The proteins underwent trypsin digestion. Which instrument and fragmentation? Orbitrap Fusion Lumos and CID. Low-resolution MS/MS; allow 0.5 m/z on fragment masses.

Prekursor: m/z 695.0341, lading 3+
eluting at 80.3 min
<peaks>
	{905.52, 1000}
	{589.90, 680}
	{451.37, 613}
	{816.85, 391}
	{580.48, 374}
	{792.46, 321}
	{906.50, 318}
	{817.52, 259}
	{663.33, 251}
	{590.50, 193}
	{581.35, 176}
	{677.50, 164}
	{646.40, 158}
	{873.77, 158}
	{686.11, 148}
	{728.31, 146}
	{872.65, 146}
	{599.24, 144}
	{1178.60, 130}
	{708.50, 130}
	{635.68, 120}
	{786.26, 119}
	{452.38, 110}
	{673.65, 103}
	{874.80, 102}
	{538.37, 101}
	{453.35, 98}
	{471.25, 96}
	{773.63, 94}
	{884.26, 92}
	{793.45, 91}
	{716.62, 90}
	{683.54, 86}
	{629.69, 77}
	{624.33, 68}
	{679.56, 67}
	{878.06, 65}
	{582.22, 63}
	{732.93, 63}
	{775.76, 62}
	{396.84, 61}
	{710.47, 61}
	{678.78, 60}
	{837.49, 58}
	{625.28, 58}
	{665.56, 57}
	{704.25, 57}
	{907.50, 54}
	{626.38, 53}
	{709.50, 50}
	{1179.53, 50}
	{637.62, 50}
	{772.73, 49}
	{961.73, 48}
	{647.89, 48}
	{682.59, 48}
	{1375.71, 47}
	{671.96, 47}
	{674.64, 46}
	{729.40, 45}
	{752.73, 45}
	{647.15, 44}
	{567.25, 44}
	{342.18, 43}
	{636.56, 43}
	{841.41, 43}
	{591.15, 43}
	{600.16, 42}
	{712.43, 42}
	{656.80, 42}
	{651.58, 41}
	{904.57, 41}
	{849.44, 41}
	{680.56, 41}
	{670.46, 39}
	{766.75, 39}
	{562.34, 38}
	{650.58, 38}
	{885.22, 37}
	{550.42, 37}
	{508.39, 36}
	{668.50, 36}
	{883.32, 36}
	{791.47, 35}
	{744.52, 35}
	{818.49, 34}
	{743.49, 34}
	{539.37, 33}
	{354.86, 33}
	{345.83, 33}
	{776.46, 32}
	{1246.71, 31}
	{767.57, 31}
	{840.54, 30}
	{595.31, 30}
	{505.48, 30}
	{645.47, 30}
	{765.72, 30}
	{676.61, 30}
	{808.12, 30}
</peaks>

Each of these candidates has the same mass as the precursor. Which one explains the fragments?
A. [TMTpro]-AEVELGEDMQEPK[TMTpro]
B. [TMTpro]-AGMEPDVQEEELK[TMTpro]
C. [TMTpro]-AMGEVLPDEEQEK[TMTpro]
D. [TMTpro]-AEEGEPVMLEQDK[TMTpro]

Answer: C
Matched b and y ions per candidate: 5 for A, 5 for B, 12 for C and 2 for D.

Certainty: firm
Peak labels: 451.37: y1, 452.38: y1 13C, 562.34: y2-18, 580.48: y2, 581.35: y2 13C, 589.90: y7^2, 646.40: y8^2, 708.50: y3, 709.50: y3 13C, 792.46: b5, 793.45: b5 13C, 816.85: b12^2, 837.49: y4, 905.52: b6, 906.50: b6 13C, 1178.60: y7, 1179.53: y7 13C, 1246.71: b9, 1375.71: b10